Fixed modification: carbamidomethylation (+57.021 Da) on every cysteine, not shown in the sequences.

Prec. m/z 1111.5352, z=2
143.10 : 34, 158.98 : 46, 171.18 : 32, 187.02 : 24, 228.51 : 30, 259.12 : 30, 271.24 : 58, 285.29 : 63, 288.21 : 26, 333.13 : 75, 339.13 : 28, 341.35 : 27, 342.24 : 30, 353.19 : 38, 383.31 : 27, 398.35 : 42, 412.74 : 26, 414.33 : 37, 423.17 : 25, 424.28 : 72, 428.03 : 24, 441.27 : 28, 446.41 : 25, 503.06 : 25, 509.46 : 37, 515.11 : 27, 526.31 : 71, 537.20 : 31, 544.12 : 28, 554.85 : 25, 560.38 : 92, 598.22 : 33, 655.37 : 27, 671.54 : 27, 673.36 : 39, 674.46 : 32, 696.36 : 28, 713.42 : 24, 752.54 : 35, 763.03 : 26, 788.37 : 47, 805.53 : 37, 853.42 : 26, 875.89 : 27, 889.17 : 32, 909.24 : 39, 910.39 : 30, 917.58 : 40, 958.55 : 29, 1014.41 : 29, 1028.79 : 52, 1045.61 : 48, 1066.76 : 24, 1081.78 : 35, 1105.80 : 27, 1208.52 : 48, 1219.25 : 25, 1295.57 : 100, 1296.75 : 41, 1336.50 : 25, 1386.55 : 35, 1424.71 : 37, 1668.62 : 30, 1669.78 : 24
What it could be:
1. GLINGVDEESYQEDINLWK - 0.98
Molecular formula: C98H148N24O35
Calculated monoisotopic mass: 2221.0539 Da
Precursor mass error: +0.9 ppm
Share of listed intensity explained: 40%
Bonds covered: 13 of 18
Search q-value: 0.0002
Measured neutral mass: 2221.056 Da
Peak assignments: 333.13 [y2]; 446.41 [y3]; 560.38 [y4]; 673.36 [y5]; 788.37 [y6]; 917.58 [y7]; 1045.61 [y8]; 1208.52 [y9]; 1295.57 [y10]; 1424.71 [y11]; 1668.62 [y13]; 171.18 [b2]; 398.35 [b4]; 1014.41 [b10]; 655.37 [y5-18]; 143.10 [a2]; 526.31 [a6]; 158.98 [immonium W]; 1296.75 [y10 iso1]; 1669.78 [y13 iso1]

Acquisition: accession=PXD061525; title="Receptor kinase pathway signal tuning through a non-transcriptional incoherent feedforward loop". Source species: Arabidopsis thaliana. Sample details: treatment: mock; material: seedlings; time: 2 h treatment; extract: anti-GFP immunoprecipitate, MAKR5 gel band 60-100 kDa. The proteins had been digested by trypsin. The instrument in this experiment was Orbitrap Fusion. Low-resolution MS/MS; allow 0.5 m/z on fragment masses.